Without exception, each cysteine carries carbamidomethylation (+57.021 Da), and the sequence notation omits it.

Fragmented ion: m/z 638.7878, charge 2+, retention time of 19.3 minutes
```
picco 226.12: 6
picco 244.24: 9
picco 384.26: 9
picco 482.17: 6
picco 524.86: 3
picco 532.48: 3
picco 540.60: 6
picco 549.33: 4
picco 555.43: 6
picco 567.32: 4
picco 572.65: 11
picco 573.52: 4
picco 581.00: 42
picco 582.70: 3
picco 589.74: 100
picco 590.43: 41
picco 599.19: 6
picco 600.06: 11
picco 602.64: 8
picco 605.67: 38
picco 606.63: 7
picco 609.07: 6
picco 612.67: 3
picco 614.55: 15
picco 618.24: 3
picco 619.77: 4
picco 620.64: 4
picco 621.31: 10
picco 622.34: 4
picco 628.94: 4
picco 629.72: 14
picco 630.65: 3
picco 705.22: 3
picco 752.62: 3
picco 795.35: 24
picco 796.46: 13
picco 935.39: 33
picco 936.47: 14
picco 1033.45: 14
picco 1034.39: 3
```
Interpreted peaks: 244.24 = y2 | 384.26 = y4-H2O | 532.48 = b5-NH3 | 549.33 = b5 | 555.43 = y12++ | 589.74 = prec-H3PO4++ | 614.55 = y6 | 629.72 = prec-H2O++ | 935.39 = b11-H3PO4 | 936.47 = b11-H3PO4 isotope | 1033.45 = b11 | 1034.39 = b11 isotope
Assignment: S[Phospho]RGPAGGPDGTPK, 0.70; else SRGPAGGPDGT[Phospho]PK, 0.25
Species: Mus musculus

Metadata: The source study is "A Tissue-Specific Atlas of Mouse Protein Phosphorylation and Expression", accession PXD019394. This one is from Mus musculus. Experimental condition: run type: fraction series; material: testis; extract: phosphopeptides, SCX-IMAC enrichment; fraction: 12. Enzymatic digestion was performed using trypsin. Tandem mass spectra were obtained on LTQ Orbitrap by means of CID fragmentation. Fragments were measured at unit resolution, so match them within 0.5 m/z.